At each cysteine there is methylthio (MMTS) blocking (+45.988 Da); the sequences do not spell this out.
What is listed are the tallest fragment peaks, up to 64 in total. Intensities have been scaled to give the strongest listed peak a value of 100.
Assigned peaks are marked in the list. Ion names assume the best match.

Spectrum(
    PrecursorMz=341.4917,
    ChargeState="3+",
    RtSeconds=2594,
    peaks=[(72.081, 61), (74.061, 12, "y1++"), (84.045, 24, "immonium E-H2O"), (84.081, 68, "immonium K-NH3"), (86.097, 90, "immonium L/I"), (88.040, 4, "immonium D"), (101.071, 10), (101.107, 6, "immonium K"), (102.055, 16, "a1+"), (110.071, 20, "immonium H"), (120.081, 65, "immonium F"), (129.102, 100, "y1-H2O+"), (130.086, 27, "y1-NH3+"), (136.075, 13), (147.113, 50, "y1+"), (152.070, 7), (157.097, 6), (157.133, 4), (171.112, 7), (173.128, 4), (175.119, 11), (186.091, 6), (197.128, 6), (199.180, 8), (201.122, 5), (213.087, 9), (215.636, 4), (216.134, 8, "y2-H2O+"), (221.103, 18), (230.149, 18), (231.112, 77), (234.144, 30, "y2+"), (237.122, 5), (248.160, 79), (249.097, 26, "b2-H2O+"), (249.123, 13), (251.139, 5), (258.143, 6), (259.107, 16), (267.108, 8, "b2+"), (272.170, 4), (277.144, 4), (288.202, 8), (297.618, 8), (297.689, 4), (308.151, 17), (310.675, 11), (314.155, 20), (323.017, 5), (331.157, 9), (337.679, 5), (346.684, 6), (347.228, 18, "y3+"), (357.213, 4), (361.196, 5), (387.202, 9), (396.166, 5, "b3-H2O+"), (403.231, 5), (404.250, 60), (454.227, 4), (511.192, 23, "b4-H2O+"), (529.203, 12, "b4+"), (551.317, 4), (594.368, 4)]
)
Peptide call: EHFDM[+15.9949]LSK
Conf.: almost certain
Elemental formula: C44H67N11O15S | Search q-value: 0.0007 | Observed mass: 1021.453 Da | Stretches of unproven order: E1-H2, F3-D4

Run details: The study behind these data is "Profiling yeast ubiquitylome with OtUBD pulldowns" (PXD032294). Organism: Saccharomyces cerevisiae. Conditions of this sample: material: whole cell lysate, affinity pulldown eluate; medium: YPD; time: mid-exponential phase. Proteins were proteolysed with trypsin. MS instrument: Q Exactive.